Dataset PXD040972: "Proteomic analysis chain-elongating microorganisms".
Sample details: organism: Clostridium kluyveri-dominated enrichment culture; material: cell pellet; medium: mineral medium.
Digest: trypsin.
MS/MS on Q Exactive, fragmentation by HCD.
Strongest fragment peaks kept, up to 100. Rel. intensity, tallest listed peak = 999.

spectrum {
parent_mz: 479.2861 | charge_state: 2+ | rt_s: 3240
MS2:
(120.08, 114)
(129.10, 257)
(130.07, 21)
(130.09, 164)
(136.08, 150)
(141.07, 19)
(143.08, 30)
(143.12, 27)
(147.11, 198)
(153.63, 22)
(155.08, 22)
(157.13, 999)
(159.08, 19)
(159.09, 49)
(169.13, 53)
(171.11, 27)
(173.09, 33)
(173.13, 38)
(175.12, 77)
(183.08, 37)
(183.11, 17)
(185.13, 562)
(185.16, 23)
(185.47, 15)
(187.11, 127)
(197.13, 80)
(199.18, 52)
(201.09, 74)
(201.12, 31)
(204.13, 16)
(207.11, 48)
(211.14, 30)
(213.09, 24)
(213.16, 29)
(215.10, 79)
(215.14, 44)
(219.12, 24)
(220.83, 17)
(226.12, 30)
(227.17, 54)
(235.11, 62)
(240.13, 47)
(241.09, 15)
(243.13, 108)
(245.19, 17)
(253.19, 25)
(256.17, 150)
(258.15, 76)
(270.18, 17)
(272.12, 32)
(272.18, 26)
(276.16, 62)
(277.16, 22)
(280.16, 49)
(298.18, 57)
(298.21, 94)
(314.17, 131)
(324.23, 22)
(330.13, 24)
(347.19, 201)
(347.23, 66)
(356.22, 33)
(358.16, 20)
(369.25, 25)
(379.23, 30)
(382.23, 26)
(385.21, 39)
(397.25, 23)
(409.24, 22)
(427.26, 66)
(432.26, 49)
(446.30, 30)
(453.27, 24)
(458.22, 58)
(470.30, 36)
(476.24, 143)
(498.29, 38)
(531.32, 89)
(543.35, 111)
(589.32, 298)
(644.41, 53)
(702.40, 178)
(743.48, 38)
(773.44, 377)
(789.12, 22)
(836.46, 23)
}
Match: ALALLEAEK - 99%
Modifications: none; Error: +3.5 ppm; Explained intensity: 65%; Cleavages seen: 7 of 8; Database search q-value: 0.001
Peak annotations: 157.13 = a2, 185.13 = b2, 773.44 = y7, 589.32 = y5, 129.10 = y1-H2O, 347.19 = y3, 147.11 = y1, 702.40 = y6, 130.09 = y1-NH3, 256.17 = b3, 476.24 = y4, 314.17 = internal LEA, 243.13 = internal LE, 298.21 = internal LAL, 258.15 = y2-H2O, 201.09 = internal EA, 427.26 = internal ALLE, 276.16 = y2, 458.22 = y4-H2O, 227.17 = internal LL, 199.18 = internal LL-CO, 215.14 = internal LE-CO, 183.08 = internal EA-H2O, 356.22 = internal LLE, 173.09 = internal EA-CO, 369.25 = b4, 330.13 = internal EAE